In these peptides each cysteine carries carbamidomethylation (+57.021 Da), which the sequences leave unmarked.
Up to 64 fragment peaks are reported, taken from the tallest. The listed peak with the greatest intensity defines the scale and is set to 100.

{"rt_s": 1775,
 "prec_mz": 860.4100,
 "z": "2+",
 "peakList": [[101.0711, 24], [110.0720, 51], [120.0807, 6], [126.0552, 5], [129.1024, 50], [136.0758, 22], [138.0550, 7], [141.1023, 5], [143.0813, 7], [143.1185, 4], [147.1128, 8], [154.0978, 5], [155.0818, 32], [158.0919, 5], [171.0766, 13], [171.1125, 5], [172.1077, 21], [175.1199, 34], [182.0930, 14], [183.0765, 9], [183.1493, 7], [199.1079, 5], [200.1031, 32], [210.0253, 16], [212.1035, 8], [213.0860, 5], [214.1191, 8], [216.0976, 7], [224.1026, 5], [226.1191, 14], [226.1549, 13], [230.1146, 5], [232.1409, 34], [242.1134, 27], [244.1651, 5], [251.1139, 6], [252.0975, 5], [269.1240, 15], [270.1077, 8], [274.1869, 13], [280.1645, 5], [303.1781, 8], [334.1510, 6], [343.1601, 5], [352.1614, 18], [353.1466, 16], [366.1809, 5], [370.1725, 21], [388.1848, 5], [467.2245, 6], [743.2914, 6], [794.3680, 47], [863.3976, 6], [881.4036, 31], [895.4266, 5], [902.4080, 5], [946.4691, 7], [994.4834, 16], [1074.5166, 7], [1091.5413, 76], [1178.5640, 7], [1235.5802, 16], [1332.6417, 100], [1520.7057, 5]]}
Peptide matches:
#1 QASTPGSPLSPTEYER (confident)
PTMs: none
Elemental formula: C73H114N20O28
Mass error: -3.3 ppm
Intensity explained: 61%
Backbone bonds with an ion: 10 of 15
Residues whose order the peaks leave open: Q1-A2, S3-T4, P11-E13, Y14-E15
Annotation:
mz,ion
101.0711,a1+
136.0758,Imm-Y
155.0818,internal PG
158.0919,y1-NH3+
171.1125,internal TP-CO
172.1077,a2+
175.1199,y1+
182.0930,b2-H2O+
183.0765,b2-NH3+
199.1079,internal TP
200.1031,b2+
224.1026,internal PGS-H2O
242.1134,internal PGS
269.1240,b3-H2O+
270.1077,b3-NH3+
343.1601,internal STPG
370.1725,b4-H2O+
388.1848,b4+
467.2245,y3+
794.3680,y6+
863.3976,y7-H2O+
881.4036,y7+
994.4834,y8+
1074.5166,y9-NH3+
1091.5413,y9+
1178.5640,y10+
1235.5802,y11+
1332.6417,y12+
1520.7057,y14+

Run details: In terms of species, the sample is from Homo sapiens. The experiment used HCD for fragmentation.